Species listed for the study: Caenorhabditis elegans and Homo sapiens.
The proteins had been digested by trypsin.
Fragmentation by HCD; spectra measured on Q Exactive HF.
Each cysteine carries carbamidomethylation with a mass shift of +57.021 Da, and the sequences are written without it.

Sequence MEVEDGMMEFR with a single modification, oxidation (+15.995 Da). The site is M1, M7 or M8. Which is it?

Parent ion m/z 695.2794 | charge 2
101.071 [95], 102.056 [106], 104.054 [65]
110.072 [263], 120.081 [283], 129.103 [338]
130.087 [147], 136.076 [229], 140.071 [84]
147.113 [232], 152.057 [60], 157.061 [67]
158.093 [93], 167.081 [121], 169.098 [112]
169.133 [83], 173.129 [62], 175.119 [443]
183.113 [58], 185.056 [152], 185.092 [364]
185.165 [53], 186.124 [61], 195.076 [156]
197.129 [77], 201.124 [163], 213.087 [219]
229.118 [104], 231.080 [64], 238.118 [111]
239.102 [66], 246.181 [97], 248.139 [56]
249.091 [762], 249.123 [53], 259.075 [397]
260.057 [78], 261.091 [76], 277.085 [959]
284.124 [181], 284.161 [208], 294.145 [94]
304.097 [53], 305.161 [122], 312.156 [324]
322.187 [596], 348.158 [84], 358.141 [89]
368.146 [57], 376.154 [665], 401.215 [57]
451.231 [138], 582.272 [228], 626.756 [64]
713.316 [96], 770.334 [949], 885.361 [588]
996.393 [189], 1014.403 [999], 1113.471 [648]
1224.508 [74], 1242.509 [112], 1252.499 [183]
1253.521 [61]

Position of the modification: M1. Written out: M(+15.99)EVEDGMMEFR. Evidence: b2 at 277.085, y6 at 770.334 and y8 at 1014.403. Fits M1. Does not fit M7. A modification at M1 accounts for b2 at 277.085, y6 at 770.334 and y8 at 1014.403, whereas one at M8 does not.

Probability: 99%
Peak labels:
102.056	immonium E
104.054	immonium M
120.081	immonium F
158.093	y1-17
175.119	y1
201.124	EV-28 internal
213.087	b2-64
229.118	EV internal
249.091	a2
259.075	b2-18
261.091	ME internal
277.085	b2
304.097	DGM internal
305.161	y2-17
312.156	b3-64
322.187	y2
348.158	a3
358.141	b3-18
376.154	b3
451.231	y3
582.272	y4
713.316	y5
770.334	y6
885.361	y7
996.393	y8-18
1014.403	y8
1113.471	y9
1224.508	y10-18
1242.509	y10